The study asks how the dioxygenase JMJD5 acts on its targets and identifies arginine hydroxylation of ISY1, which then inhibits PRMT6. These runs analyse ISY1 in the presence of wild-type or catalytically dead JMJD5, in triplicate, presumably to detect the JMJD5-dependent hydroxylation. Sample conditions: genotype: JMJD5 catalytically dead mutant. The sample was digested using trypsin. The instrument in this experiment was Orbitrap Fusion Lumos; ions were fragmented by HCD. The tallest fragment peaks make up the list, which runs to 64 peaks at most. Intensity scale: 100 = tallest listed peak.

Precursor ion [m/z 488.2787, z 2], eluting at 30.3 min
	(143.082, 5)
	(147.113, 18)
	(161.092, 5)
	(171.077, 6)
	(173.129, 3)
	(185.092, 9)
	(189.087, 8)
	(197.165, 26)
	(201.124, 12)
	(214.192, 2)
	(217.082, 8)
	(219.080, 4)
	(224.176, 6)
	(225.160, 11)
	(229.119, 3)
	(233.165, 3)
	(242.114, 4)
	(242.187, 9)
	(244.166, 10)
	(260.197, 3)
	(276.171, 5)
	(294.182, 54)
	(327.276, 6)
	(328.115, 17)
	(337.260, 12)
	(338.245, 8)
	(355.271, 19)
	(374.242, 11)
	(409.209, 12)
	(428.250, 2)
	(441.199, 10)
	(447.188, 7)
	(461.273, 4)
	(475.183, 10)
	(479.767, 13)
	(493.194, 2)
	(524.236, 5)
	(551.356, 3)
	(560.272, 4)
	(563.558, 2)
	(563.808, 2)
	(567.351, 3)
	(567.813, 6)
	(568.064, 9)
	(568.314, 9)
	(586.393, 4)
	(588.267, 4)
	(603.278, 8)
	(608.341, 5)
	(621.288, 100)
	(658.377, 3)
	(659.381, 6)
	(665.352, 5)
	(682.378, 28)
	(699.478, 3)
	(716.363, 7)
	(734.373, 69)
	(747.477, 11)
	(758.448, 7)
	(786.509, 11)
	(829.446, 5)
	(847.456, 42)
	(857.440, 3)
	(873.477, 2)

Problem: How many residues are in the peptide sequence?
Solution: Residues: 8.

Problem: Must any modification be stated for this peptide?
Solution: None.

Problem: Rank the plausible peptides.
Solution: {"KLLPDDFK": "confident"}

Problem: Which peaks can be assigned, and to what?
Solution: 147.113 y_1, 214.192 a_2, 224.176 b_2-H2O, 225.160 b_2-NH3, 242.187 b_2, 276.171 y_2-H2O, 294.182 y_2, 327.276 a_3, 328.115 internal PDD, 337.260 b_3-H2O, 338.245 b_3-NH3, 355.271 b_3, 409.209 y_3, 441.199 internal LPDD, 475.183 internal PDDF, 479.767 parent-NH3²⁺, 524.236 y_4, 567.351 b_5, 603.278 y_5-H2O, 621.288 y_5, 665.352 b_6-NH3, 682.378 b_6, 716.363 y_6-H2O, 734.373 y_6, 829.446 b_7, 847.456 y_7

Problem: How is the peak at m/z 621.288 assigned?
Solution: Ion y_5 is the peak at m/z 621.288: the last 5 residues (PDDFK), charge 1+.

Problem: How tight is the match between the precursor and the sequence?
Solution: We calculate m/z 488.2791, so the error is -0.9 ppm.

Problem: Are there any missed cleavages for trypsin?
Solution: It contains 1, located after K1.